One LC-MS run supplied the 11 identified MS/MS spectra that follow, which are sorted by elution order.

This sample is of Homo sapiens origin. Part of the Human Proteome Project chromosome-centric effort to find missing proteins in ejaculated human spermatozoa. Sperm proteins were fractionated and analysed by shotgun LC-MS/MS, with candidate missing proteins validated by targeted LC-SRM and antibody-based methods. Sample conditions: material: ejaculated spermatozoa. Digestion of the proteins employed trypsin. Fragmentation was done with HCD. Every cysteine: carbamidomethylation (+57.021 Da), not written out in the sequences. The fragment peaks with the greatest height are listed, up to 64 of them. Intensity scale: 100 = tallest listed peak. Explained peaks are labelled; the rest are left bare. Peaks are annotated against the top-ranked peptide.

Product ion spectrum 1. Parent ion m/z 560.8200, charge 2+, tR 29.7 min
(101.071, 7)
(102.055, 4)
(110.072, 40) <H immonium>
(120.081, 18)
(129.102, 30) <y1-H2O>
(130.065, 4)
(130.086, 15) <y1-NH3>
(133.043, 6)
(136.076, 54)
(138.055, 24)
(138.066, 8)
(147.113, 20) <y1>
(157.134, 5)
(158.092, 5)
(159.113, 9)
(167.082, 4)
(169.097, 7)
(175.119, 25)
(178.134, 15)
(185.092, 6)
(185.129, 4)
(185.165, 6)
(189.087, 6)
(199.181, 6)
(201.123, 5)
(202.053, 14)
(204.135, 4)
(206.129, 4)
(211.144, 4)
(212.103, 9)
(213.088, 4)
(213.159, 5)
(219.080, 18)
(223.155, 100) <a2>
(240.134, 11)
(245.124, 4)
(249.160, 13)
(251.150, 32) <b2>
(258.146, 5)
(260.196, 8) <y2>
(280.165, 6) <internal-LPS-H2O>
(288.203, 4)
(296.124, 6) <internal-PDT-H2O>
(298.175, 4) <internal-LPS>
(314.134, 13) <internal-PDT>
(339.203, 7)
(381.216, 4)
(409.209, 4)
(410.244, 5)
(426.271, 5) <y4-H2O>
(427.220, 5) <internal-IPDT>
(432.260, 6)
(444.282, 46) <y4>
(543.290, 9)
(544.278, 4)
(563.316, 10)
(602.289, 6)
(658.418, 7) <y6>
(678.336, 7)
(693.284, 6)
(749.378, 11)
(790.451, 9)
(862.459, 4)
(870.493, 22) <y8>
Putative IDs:
  HIPDTLPSLK | 99%
Bond coverage: 5 of 9

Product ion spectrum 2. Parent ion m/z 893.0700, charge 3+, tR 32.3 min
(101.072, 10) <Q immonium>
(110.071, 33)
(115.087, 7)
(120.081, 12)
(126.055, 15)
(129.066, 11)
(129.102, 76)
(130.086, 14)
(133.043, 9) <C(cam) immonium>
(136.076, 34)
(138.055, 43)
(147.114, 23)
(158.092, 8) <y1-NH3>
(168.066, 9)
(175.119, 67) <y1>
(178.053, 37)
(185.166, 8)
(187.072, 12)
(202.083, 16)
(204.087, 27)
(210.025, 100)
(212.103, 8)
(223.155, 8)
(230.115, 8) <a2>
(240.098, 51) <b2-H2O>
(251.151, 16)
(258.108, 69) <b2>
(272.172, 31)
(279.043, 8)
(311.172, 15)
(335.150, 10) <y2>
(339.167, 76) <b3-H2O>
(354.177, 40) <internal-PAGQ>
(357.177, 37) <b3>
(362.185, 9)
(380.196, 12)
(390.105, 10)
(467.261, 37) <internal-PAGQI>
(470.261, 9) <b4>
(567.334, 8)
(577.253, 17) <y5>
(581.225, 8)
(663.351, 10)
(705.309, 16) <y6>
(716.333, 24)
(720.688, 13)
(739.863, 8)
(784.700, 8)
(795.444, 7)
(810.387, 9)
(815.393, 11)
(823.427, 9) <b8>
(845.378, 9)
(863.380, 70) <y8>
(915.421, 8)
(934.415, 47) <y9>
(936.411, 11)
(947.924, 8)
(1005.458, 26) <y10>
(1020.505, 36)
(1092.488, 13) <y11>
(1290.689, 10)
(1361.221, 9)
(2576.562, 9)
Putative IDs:
  EQVLPAGQIVNCDCSAAGTQGNACR via the M+1 peak | 90%
Bond coverage: 12 of 24

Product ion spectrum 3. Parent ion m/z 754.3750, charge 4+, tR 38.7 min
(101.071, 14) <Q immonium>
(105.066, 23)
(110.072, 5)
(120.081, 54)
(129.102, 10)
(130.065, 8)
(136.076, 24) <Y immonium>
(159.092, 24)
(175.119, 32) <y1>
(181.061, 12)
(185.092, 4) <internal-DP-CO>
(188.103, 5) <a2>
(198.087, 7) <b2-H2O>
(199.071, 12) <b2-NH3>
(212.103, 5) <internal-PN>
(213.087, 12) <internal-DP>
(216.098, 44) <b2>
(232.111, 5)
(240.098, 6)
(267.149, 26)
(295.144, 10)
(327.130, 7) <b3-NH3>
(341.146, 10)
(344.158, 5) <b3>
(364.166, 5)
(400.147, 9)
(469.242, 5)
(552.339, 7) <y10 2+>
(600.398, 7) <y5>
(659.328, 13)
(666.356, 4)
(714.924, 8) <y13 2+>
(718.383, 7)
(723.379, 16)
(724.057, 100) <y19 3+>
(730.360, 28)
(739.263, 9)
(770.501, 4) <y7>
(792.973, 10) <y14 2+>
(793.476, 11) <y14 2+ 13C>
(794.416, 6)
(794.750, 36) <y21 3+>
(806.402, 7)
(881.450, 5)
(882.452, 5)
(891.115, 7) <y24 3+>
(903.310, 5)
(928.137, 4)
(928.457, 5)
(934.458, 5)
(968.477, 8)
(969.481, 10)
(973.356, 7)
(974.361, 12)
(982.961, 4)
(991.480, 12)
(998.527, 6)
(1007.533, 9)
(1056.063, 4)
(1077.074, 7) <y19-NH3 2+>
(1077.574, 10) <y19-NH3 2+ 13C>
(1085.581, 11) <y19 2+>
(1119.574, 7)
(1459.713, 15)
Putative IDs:
  SQQSSDPDPNCVDRPVEGYLAVAVVRR | 90%
Bond coverage: 10 of 26

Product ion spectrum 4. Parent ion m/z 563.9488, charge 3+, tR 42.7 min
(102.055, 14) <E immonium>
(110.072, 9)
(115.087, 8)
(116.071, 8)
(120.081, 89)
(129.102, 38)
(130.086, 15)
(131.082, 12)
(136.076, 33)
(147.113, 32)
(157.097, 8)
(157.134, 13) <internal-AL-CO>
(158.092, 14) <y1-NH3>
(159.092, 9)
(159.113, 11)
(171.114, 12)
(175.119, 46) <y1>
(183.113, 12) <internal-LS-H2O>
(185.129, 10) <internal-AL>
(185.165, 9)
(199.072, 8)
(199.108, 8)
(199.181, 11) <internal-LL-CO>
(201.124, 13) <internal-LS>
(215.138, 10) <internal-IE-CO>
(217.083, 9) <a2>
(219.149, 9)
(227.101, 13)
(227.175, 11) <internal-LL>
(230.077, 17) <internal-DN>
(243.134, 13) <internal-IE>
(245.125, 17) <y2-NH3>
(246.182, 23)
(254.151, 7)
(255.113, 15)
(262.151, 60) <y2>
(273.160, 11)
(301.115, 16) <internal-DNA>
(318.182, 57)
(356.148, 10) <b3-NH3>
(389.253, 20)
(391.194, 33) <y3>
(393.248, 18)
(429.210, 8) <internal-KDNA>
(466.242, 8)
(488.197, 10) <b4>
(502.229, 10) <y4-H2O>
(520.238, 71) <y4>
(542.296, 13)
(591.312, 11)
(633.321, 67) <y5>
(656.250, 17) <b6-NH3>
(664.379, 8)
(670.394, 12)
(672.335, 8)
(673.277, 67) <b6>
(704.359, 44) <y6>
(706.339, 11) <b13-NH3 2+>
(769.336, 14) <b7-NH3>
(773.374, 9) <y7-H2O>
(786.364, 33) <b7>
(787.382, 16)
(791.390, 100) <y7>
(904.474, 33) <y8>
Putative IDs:
  N[Deamidated]EKDNALLSAIEESR | 90%
  NEKDN[Deamidated]ALLSAIEESR | 10%
Positional isomers that this scan does not fully resolve.
Bond coverage: 10 of 14

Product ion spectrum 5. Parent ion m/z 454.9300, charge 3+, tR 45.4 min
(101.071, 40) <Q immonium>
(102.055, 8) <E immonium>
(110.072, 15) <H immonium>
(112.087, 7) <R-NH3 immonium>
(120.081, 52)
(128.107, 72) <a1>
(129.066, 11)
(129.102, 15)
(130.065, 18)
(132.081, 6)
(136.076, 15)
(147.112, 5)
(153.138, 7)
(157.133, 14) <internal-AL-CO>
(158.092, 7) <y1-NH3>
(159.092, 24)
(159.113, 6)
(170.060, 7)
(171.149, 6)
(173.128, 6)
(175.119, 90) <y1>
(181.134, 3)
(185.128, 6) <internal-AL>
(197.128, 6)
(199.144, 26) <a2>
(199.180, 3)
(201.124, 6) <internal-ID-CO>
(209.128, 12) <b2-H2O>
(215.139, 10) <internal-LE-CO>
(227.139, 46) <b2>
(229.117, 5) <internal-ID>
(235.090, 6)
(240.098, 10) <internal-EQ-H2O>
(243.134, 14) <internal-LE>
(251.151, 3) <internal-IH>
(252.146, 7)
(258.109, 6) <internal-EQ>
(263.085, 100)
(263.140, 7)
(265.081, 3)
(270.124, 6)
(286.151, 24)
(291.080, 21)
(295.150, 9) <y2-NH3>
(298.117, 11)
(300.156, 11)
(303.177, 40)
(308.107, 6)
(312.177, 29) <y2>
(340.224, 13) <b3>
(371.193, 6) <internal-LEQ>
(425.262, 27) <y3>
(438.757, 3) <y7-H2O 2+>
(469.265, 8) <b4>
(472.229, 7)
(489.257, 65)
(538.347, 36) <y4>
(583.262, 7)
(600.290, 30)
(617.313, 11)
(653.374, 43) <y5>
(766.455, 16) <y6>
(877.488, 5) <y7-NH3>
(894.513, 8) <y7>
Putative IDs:
  [Acetyl]-LALEQIDLIHR | 99%
Bond coverage: 9 of 10

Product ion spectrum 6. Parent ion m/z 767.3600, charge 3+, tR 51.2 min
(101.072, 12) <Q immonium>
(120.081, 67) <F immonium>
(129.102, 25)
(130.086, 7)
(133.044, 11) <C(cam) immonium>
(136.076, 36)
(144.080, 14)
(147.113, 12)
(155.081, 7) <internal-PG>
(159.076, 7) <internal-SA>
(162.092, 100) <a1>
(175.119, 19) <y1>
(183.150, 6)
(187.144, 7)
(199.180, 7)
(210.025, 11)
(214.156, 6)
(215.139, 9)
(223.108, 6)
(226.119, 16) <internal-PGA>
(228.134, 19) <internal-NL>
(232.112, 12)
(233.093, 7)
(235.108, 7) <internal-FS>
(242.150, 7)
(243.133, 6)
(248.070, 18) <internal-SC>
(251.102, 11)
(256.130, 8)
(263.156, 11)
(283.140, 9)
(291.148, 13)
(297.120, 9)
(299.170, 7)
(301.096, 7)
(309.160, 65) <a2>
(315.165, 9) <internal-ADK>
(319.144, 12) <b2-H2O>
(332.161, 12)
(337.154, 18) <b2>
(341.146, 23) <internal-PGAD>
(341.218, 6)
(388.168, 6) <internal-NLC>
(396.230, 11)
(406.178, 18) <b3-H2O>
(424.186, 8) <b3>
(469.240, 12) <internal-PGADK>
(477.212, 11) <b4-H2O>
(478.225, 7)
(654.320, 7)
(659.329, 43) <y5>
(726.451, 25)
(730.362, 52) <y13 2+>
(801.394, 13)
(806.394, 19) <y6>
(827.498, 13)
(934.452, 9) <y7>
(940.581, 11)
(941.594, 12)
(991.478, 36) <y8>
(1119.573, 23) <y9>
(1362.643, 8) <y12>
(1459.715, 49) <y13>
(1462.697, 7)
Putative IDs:
  [Acetyl]-FFSASCVPGADKGQFPNLCR | 99%
Bond coverage: 10 of 19

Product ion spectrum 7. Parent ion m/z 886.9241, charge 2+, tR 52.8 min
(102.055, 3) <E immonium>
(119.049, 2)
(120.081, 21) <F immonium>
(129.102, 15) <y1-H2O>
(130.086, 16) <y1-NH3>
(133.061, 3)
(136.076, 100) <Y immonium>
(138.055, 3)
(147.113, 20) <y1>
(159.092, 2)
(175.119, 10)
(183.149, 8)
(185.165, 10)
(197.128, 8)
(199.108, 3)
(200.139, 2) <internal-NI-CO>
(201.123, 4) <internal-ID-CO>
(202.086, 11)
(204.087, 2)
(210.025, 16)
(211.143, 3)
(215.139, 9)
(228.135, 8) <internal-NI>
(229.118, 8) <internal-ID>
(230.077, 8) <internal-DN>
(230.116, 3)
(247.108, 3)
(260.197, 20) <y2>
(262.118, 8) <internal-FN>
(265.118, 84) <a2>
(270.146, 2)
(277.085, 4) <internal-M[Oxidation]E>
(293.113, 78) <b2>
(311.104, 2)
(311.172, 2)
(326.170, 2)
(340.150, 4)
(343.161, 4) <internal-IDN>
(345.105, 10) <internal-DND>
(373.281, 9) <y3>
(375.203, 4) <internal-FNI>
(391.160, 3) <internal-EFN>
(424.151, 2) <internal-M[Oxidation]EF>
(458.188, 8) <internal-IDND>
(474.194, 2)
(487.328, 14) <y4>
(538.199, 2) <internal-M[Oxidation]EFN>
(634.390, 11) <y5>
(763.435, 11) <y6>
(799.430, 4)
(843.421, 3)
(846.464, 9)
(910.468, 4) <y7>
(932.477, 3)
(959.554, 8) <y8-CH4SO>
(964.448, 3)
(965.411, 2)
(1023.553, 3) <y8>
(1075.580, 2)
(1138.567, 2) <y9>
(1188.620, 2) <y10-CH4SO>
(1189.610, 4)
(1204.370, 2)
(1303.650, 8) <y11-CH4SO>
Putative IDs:
  YEIDNDLM[Oxidation]EFNILK | 99%
Bond coverage: 10 of 13

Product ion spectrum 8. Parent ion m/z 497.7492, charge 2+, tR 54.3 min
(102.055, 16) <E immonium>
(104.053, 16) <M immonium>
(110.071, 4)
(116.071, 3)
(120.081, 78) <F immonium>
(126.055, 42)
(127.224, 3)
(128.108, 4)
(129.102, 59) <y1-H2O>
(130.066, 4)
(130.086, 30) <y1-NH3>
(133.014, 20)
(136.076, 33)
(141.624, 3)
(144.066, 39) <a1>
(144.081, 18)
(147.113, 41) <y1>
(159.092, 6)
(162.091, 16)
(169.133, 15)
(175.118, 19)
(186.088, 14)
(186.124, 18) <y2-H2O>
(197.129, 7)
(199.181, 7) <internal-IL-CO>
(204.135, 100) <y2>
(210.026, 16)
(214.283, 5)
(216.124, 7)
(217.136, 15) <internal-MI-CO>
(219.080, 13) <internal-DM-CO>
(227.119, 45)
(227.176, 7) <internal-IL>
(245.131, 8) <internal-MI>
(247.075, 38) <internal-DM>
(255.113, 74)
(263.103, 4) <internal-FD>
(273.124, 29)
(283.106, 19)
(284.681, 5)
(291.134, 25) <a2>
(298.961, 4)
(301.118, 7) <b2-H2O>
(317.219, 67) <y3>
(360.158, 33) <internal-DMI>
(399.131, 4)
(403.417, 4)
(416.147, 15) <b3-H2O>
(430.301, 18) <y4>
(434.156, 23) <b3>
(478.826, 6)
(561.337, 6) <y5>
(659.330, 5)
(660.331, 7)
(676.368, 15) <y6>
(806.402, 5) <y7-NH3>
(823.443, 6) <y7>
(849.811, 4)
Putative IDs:
  [Acetyl]-EFDMILGK | 99%
Bond coverage: 7 of 7

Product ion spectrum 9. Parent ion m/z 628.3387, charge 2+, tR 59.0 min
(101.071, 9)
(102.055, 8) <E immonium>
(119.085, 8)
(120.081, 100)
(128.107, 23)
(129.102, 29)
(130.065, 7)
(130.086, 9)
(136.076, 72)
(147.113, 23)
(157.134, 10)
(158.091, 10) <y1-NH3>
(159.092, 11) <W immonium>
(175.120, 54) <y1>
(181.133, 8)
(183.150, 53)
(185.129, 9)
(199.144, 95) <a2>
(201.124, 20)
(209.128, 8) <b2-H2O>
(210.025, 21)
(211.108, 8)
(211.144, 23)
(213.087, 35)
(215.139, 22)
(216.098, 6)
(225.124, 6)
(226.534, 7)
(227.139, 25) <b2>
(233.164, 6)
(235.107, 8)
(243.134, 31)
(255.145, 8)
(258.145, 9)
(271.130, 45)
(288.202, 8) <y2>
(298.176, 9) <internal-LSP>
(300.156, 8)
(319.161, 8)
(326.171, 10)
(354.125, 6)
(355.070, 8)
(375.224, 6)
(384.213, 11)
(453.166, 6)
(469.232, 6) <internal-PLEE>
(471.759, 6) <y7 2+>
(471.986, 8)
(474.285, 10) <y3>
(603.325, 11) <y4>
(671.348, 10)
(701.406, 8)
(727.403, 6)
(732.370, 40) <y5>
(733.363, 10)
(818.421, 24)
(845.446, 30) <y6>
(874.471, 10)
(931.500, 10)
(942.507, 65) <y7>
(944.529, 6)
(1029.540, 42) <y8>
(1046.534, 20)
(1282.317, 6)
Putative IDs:
  [Acetyl]-ALSPLEEWLR | 99%
Bond coverage: 8 of 9

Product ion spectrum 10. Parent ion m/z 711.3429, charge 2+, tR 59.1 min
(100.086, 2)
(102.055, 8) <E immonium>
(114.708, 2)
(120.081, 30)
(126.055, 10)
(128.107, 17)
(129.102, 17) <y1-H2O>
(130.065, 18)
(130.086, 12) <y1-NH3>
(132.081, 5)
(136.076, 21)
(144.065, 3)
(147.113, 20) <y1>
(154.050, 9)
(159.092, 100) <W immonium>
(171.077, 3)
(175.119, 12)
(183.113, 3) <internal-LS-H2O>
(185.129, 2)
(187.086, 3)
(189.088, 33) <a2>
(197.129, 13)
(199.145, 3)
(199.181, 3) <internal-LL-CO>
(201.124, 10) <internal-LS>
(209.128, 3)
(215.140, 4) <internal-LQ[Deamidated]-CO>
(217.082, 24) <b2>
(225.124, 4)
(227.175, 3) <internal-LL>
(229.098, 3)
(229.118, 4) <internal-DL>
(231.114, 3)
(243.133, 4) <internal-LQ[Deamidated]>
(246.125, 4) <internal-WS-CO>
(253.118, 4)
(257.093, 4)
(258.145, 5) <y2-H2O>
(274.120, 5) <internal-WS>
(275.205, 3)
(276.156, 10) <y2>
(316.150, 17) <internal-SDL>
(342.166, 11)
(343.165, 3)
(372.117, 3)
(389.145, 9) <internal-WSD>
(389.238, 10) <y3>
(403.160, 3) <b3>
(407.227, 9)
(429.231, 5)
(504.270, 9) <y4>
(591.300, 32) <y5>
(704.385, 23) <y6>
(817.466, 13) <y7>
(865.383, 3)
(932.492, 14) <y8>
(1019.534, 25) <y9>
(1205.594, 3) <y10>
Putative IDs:
  SEWSDLLSDLQ[Deamidated]K | 99%
Bond coverage: 10 of 11

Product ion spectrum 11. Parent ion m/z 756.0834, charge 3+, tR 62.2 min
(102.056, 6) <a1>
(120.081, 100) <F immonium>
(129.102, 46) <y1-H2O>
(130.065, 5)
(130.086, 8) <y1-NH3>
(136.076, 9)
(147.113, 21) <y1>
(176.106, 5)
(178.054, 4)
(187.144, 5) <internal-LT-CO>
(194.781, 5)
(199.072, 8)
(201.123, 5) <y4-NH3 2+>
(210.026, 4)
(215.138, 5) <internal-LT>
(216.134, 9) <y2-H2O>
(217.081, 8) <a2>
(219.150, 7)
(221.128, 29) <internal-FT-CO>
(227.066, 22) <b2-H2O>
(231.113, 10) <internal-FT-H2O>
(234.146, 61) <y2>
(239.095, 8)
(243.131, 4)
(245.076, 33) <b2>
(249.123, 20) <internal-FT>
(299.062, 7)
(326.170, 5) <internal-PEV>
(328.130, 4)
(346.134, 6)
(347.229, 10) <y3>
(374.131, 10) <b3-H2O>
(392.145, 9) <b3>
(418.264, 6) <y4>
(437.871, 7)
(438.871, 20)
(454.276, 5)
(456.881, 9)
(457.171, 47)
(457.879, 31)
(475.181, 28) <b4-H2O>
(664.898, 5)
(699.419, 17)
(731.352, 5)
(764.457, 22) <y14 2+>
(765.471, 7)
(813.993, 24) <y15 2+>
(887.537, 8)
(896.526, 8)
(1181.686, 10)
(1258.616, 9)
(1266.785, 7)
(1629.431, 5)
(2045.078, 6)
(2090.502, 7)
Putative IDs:
  EDFTFVSLLTRPEVITALSK | 90%
Bond coverage: 8 of 19